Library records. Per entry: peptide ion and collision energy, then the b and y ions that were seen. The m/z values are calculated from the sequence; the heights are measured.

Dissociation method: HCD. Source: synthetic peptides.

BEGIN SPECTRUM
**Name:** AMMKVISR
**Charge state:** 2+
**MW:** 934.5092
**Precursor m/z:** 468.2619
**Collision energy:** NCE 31
Product m/z;Relative intensity;assignment
175.1190;9;y1
203.0849;47;b2
262.1510;10;y2
301.7029;17;y5²⁺
334.1254;4;b3
367.2231;46;y6²⁺
375.2350;37;y3
432.7433;34;y7²⁺
462.2203;3;b4
474.3035;100;y4
561.2888;9;b5
602.3984;78;y5
674.3728;2;b6
733.4389;89;y6
761.4048;1;b7
864.4794;4;y7
END SPECTRUM

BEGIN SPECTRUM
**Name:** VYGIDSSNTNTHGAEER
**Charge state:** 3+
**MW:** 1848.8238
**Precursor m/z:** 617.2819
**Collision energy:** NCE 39
Product m/z;Relative intensity;assignment
175.1190;39;y1
263.1390;41;b2
304.1616;54;y2
320.1605;42;b3
349.6645;16;y6²⁺
400.1883;5;y7²⁺
433.2041;12;y3
457.2097;4;y8²⁺
504.2412;16;y4
507.7336;9;y9²⁺
561.2627;100;y5
564.7551;5;y10²⁺
608.2711;10;y11²⁺
651.7871;12;y12²⁺
698.3217;71;y6
709.3005;12;y13²⁺
794.3533;5;y15²⁺
799.3693;43;y7
913.4122;39;y8
1014.4599;29;y9
1128.5028;20;y10
1215.5349;16;y11
1302.5669;10;y12
1417.5939;12;y13
END SPECTRUM

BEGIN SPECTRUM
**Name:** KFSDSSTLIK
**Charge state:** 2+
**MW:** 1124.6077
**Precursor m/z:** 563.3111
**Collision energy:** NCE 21
Product m/z;Relative intensity;assignment
147.1128;38;y1
260.1969;16;y2
276.1707;32;b2
363.2027;4;b3
373.2809;3;y3
433.7163;2;b8²⁺
474.3286;1;y4
478.2296;19;b4
490.2584;2;b9²⁺
499.2637;5;y9²⁺
561.3607;4;y5
565.2617;2;b5
648.3926;23;y6
753.3414;3;b7
763.4196;7;y7
850.4517;65;y8
866.4254;22;b8
979.5095;28;b9
997.5201;100;y9
END SPECTRUM

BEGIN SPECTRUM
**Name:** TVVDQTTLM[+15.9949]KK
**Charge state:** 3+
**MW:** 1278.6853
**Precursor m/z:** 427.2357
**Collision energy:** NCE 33
Product m/z;Relative intensity;assignment
147.1128;48;y1
201.1234;93;b2
275.2078;42;y2
300.1918;4;b3
318.6911;6;y5²⁺
369.2149;7;y6²⁺
422.2432;57;y3
433.2442;20;y7²⁺
490.7577;71;y8²⁺
535.3272;52;y4
540.2919;55;y9²⁺
589.8261;4;y10²⁺
636.3749;83;y5
737.4226;100;y6
865.4811;28;y7
980.5081;51;y8
END SPECTRUM

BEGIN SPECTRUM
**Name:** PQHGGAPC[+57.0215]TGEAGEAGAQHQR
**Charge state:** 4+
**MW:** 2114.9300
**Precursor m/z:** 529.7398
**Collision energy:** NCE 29
Product m/z;Relative intensity;assignment
175.1190;4;y1
220.6219;1;y3²⁺
226.1186;5;b2
239.1139;3;b5²⁺
274.6324;10;b6²⁺
284.6512;1;y4²⁺
303.1775;7;y2
320.1697;2;y5²⁺
323.1588;29;b7²⁺
348.6805;6;y6²⁺
363.1775;4;b3
384.1990;15;y7²⁺
403.1741;31;b8²⁺
437.8727;8;y13³⁺
440.2365;10;y3
448.7203;4;y8²⁺
453.6980;10;b9²⁺
477.2205;41;b5
477.2310;41;y9²⁺
482.2087;9;b10²⁺
512.7496;67;y10²⁺
523.5672;100;y15³⁺
546.7300;18;b11²⁺
548.2576;80;b6
577.2709;26;y11²⁺
582.2485;5;b12²⁺
605.7816;86;y12²⁺
610.7593;2;b13²⁺
639.3322;5;y5
645.3104;4;b7
656.3054;75;y13²⁺
675.2806;2;b14²⁺
696.3536;17;y6
736.3208;18;y14²⁺
739.3099;2;b16²⁺
767.3907;13;y7
784.8472;9;y15²⁺
805.3410;10;b8
896.4333;3;y8
906.3887;3;b9
907.3871;1;b19²⁺
953.4548;6;y9
963.4101;3;b10
1024.4918;2;y10
END SPECTRUM

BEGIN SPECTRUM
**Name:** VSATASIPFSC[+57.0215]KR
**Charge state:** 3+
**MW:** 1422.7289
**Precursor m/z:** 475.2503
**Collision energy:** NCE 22
Product m/z;Relative intensity;assignment
175.1190;1;y1
187.1077;23;b2
232.1259;1;y3²⁺
258.1448;1;b3
275.6419;1;y4²⁺
303.2139;1;y2
349.1761;1;y5²⁺
359.1925;2;b4
397.7025;22;y6²⁺
430.2296;1;b5
454.2446;3;y7²⁺
463.2446;2;y3
497.7606;11;y8²⁺
517.2617;2;b6
533.2791;23;y9²⁺
550.2766;2;y4
583.8030;39;y10²⁺
619.3215;94;y11²⁺
630.3457;1;b7
662.8375;100;y12²⁺
697.3450;2;y5
794.3978;35;y6
907.4818;1;y7
994.5139;2;y8
1065.5510;1;y9
END SPECTRUM

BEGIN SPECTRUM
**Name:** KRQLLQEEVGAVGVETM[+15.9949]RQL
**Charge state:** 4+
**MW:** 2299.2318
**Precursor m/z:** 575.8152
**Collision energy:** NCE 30
Product m/z;Relative intensity;assignment
132.1019;14;y1
260.1605;1;y2
285.2033;1;b2
332.6760;9;y5²⁺
384.2480;1;b6²⁺
394.5594;2;b10³⁺
397.1973;2;y6²⁺
416.2616;12;y3
418.2385;1;b11³⁺
446.7315;2;y7²⁺
448.7693;3;b7²⁺
451.2613;1;b12³⁺
470.2684;2;b13³⁺
475.2422;2;y8²⁺
513.2905;12;b8²⁺
562.8248;12;b9²⁺
563.2970;21;y4
579.9880;2;b16³⁺
591.3355;36;b10²⁺
626.8541;100;b11²⁺
639.4301;3;b5
664.3447;52;y5
676.3882;25;b12²⁺
681.0335;3;b18³⁺
704.8990;89;b13²⁺
723.7197;1;b19³⁺
724.7195;2;y19³⁺
754.4332;15;b14²⁺
767.4886;5;b6
793.3873;48;y6
818.9545;5;b15²⁺
892.4557;3;y7
949.4772;8;y8
1025.5739;3;b8
1124.6422;2;b9
1252.7008;2;b11
END SPECTRUM

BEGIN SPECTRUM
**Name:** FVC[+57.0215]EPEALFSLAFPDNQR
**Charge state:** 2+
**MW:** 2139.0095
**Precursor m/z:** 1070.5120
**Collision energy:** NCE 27
Product m/z;Relative intensity;assignment
175.1190;6;y1
247.1441;12;b2
407.1747;22;b3
417.2205;15;y3
536.2173;24;b4
629.3002;100;y5
776.3686;39;y6
802.9070;13;y14²⁺
833.3498;12;b7
847.4057;46;y7
946.4339;11;b8
947.4436;8;y16²⁺
960.4897;20;y8
1047.5217;35;y9
1093.5023;10;b9
1194.5902;36;y10
1307.6743;22;y11
1378.7114;10;y12
1604.8068;46;y14
END SPECTRUM